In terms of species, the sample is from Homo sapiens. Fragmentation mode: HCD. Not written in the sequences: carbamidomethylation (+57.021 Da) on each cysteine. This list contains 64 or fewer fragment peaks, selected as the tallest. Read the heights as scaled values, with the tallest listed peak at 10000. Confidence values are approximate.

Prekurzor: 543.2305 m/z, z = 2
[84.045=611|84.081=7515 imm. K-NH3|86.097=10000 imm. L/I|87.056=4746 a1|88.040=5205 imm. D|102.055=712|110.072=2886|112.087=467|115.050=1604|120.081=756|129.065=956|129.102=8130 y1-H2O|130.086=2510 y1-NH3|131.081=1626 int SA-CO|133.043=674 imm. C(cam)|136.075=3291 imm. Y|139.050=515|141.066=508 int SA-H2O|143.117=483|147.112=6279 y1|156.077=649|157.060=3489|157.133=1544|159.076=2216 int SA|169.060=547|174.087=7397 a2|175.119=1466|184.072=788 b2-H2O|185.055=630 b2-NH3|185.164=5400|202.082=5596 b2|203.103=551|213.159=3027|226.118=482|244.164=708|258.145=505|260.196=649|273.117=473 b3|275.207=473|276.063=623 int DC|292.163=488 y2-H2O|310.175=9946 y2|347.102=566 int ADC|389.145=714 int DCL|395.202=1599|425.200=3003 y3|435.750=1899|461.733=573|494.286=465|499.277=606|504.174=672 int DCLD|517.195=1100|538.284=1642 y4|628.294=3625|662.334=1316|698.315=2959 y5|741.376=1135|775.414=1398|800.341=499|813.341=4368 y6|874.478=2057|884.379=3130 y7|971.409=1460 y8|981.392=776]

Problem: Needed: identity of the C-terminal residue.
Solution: Lysine, written K.

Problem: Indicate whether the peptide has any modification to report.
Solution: No, none.

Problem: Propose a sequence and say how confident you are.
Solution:
- NSADCLDYK	99%